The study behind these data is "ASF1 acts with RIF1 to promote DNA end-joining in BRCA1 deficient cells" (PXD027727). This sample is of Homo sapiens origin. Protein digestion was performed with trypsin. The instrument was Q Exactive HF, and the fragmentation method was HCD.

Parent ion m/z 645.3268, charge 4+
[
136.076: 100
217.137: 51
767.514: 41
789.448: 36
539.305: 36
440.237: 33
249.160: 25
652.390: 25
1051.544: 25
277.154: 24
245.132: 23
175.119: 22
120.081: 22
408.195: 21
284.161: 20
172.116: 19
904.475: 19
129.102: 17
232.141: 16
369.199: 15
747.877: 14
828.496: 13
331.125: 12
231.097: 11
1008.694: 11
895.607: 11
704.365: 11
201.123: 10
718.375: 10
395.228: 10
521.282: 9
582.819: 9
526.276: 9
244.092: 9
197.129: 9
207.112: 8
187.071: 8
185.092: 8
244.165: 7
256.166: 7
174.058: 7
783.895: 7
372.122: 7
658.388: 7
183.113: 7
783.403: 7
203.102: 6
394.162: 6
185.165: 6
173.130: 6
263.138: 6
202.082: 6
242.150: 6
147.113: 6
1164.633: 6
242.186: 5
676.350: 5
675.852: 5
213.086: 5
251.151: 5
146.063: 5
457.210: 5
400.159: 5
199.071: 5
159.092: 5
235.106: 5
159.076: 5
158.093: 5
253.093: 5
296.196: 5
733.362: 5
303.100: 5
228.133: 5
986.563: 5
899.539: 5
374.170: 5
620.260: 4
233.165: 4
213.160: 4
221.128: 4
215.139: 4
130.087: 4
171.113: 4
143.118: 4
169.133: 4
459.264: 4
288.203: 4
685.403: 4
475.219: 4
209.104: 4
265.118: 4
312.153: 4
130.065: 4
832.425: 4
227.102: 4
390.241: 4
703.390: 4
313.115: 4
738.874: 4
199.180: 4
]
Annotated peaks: imm. Y = 136.08, a2 = 217.14, y7 = 789.45, y5 = 539.31, y4 = 440.24, int. IY-CO = 249.16, y6 = 652.39, y9 = 1051.54, int. IY = 277.15, b2 = 245.13, y1 = 175.12, imm. F = 120.08, b3 = 408.20, y8 = 904.48, y2 = 232.14, y3 = 369.20, y14 2+ = 747.88, int. SGGE = 331.13, int. TE = 231.10, y13 2+ = 704.37, int. VT = 201.12, y7 2+ = 395.23, b4 = 521.28, y10 2+ = 582.82, y9 2+ = 526.28, int. GGE = 244.09, int. YA-CO = 207.11, int. GE = 187.07, int. VT-H2O = 183.11, int. TE-CO = 203.10, int. TEY = 394.16, int. LV-CO = 185.17, int. VT-CO = 173.13, int. SGG = 202.08, y10 = 1164.63, y12 2+ iso1 = 676.35, y12 2+ = 675.85, int. TE-H2O = 213.09, int. HL = 251.15, int. FDH = 400.16, int. YA = 235.11, int. AS = 159.08, y1-NH3 = 158.09, int. DH = 253.09, int. LV = 213.16, int. VA = 171.11, int. VA-CO = 143.12, int. AH = 209.10, b7-H2O = 832.43, int. IYL = 390.24, b6-H2O = 703.39, y14-H2O 2+ = 738.87
ID: MIYLVTEYASGGEIFDHLVAHGR
Reliability: 99%
PTMs: none
Molecular formula: C117H176N30O34S
Calculated mass: 2577.2686 Da
Error: +3.7 ppm
Share of listed intensity explained: 68%
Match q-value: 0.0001
Protein: Serine/threonine-protein kinase SIK3 (SIK3, Q9Y2K2)
Order taken from the database: M1-I2, V5-A9, G12-E13